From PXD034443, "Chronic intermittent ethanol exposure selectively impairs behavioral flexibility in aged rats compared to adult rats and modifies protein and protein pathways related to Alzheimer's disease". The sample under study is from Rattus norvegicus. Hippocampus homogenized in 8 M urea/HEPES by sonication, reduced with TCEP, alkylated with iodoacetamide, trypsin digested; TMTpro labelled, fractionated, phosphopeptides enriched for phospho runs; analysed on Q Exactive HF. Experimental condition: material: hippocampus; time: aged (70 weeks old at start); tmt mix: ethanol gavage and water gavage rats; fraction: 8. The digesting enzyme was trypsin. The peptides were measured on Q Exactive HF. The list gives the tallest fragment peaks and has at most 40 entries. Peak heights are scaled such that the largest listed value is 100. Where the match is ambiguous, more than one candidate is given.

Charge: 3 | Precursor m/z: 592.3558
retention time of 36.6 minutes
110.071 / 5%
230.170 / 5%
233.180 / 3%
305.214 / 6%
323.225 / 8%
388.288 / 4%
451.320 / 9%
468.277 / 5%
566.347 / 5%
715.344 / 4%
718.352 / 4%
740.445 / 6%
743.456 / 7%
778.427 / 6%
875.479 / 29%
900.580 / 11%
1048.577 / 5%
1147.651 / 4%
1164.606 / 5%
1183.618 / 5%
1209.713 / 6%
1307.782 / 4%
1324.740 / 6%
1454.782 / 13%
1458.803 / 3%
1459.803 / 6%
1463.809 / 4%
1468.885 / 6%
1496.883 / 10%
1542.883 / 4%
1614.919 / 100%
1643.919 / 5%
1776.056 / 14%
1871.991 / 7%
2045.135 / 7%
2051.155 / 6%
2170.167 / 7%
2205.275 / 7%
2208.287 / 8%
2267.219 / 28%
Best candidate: [TMTpro]-YK[TMTpro]PPDDK[TMTpro]
Estimated confidence: firm
PTMs: a TMTpro tag on the N-terminus, a TMTpro tag on K2 and a TMTpro tag on K7; Chemical formula: C63[13C]21H134N12[15N]6O22; Error: +0.5 ppm; From protein: Microtubule-associated protein 6 (Map6, Q63560); Residues: 498-504; Protein's organism: Rattus norvegicus; Residues whose order the peaks leave open: P4-D5
Matched peaks: 451.320: y1+, 566.347: y2+, 778.427: y4+, 875.479: y5+, 1307.782: y6+, 468.277: b1+, 900.580: b2+, 1209.713: b5+, 1324.740: b6+, 305.214: tag ion